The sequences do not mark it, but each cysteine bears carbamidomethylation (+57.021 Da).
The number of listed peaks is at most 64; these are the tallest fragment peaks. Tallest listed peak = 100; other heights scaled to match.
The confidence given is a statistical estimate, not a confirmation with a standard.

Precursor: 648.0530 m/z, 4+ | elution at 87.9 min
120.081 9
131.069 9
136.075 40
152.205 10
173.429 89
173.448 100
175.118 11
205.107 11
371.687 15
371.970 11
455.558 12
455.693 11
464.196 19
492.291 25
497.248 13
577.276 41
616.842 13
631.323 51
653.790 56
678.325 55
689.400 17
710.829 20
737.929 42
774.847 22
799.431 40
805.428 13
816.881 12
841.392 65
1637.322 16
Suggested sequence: MYSHPLHNDPNLETVYTLCER
Reliability: very likely, 90%
PTMs: only the fixed ones; Formula: C112H169N31O36S2; Error: +1.6 ppm; Share of listed intensity explained: 36%; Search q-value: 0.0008; Neutral mass: 2588.183 Da
Annotated peaks: y6 = 841.392; b11^2 = 653.790; y5 = 678.325; y4 = 577.276; Imm-Y = 136.075; b13^2 = 774.847; y3 = 464.196; y1 = 175.118

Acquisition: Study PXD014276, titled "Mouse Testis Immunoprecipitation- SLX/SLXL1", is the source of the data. Origin (species): Mus musculus. enzyme=trypsin. Fragmentation by HCD.